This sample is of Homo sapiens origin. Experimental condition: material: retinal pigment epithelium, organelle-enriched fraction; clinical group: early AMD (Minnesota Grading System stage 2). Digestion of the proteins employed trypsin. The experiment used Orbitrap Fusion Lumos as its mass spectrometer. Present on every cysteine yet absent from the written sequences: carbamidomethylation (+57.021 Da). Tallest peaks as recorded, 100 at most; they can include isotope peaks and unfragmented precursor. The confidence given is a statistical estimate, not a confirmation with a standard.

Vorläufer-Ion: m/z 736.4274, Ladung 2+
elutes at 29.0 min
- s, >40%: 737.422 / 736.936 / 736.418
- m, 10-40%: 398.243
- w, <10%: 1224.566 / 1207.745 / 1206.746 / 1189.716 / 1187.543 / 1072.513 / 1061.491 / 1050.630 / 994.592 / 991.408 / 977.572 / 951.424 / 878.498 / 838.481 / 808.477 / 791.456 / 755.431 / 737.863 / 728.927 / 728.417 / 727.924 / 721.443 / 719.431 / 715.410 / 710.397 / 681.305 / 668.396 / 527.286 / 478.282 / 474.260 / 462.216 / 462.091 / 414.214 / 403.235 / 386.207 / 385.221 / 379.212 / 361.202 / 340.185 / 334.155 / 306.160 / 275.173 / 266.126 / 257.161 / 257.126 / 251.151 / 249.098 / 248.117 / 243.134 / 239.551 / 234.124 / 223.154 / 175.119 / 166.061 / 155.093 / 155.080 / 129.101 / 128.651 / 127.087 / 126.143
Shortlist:
1) HQLVVSSPPRPVR, confident, 99%
PTMs: none; Chemical formula: C65H110N22O17; Theoretical neutral mass: 1470.8419 Da; Precursor error: -1.1 ppm; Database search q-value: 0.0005; From protein: Protein O-mannosyl-transferase 1 (POMT1, Q9Y6A1); Residues: 384-396
Matched peaks: b(2)+ (266.126), y(1)+ (175.119), b(3)+ (379.212), y(11)+ 13C (1207.745), y(11)+ (1206.746), precursor-NH3++ (727.924), b(4)+ (478.282), y(11)-NH3+ (1189.716), b(3)-H2O+ (361.202), y(9)+ (994.592), b(2)-NH3+ (249.098), y(6)+ (721.443), y(8)-NH3+ (878.498), y(9)-NH3+ (977.572), y(7)+ (808.477), y(7)-NH3+ (791.456), b(2)-H2O+ (248.117), y(2)-NH3+ (257.161)